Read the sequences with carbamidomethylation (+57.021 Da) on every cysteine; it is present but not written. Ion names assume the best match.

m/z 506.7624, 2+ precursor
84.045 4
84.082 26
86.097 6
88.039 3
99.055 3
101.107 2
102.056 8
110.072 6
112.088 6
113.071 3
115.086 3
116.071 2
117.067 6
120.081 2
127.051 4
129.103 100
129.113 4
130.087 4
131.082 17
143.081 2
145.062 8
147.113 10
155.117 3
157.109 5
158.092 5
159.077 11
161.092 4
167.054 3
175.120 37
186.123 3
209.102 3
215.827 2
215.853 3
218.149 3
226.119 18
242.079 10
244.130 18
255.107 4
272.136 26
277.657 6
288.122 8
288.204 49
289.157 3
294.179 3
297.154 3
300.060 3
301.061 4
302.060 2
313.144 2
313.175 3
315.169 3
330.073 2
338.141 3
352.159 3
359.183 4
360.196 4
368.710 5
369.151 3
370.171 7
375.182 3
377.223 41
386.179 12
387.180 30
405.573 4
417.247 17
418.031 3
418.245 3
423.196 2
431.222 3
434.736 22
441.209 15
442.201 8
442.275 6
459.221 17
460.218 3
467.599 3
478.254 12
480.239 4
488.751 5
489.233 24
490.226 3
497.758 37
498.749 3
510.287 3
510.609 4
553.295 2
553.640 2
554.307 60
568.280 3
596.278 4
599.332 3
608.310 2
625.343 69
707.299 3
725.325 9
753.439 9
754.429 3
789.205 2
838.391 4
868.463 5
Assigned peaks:
| m/z | ion |
|---|---|
| 175.120 | y1+ +R |
| 288.204 | y2+ +L |
| 417.247 | y3+ +E |
| 554.307 | y4+ +H |
| 277.657 | y4++ |
| 625.343 | y5+ +A |
| 313.175 | y5++ |
| 753.439 | y6+ +K |
| 377.223 | y6++ |
| 868.463 | y7+ +D |
| 434.736 | y7++ |
| 478.254 | y8++ +S |
| 145.062 | b2+ +GS |
| 459.221 | b5+ +DKA |
| 596.278 | b6+ +H |
| 725.325 | b7+ +E |
| 157.109 | y1-H2O+ |
| 158.092 | y1-NH3+ |
| 368.710 | y6-NH3++ |
| 127.051 | b2-H2O+ |
| 242.079 | b3-H2O+ |
| 370.171 | b4-H2O+ |
| 441.209 | b5-H2O+ |
| 117.067 | a2+ |
| 497.758 | prec-H2O++ |
| 209.102 | int(AH) |
| 244.130 | int(DK) |
| 315.169 | int(DKA) |
| 84.045 | immonium E-H2O |
| 84.082 | immonium K-NH3 |
| 86.097 | immonium L/I |
| 88.039 | immonium D |
| 101.107 | immonium K |
| 102.056 | immonium E |
| 110.072 | immonium H |
| 112.088 | immonium R-NH3 |
| 129.113 | immonium R |
Top hit: GSDKAHELR - 99%
Elemental formula: C41H69N15O15 | Calculated mass: 1011.5098 Da | Error: +0.5 ppm | Explained intensity: 56% | Cleavages seen: 8 of 8 | Protein match: Ribosomal protein L35, isoform CRA_b (Esi_0026_0025, D8LJI2) | Protein positions: 2-10

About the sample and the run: Sampled organism(s): Ectocarpus siliculosus. The sample: strain: Ec32; material: histones from isolated nuclei; extract: acid-extracted histones, SDS-PAGE gel band, protease digest. Proteins were proteolysed with trypsin. The instrument was Q Exactive HF-X, and the fragmentation method was HCD.